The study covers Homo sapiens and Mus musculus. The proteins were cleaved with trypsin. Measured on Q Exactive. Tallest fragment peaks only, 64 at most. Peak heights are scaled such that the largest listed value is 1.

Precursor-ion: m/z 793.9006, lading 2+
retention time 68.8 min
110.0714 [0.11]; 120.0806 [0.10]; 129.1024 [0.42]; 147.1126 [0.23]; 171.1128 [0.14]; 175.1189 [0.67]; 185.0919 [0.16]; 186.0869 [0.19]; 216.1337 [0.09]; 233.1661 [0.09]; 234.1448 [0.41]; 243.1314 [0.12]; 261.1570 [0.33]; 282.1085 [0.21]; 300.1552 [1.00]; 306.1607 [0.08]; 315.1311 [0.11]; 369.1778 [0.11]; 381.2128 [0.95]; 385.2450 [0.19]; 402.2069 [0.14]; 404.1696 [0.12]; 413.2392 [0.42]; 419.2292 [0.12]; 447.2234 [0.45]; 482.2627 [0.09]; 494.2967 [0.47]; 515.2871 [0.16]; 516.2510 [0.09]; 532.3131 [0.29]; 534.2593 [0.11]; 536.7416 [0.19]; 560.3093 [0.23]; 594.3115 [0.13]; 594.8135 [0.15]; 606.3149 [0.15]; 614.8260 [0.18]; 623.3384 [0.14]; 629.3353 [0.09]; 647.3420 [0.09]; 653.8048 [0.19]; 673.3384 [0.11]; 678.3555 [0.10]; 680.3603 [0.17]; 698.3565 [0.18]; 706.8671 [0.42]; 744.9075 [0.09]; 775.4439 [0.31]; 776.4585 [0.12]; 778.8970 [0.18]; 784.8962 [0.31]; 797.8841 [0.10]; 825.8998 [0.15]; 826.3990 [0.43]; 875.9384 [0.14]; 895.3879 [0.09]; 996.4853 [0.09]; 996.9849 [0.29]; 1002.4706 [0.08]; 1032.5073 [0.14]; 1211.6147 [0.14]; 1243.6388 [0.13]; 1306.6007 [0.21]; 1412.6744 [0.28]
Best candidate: SSPSPALEQPFRDR
Match confidence: 0.60
Precursor neutral mass: 1585.787 Da
Peaks accounted for:
immonium F: 120.0806
y1: 175.1189
y10-NH3^2: 606.3149
y10^2: 614.8260
y5-NH3: 673.3384
y12-NH3^2: 698.3565
y12^2: 706.8671
prec-H2O^2: 784.8962
y10-NH3: 1211.6147
b13: 1412.6744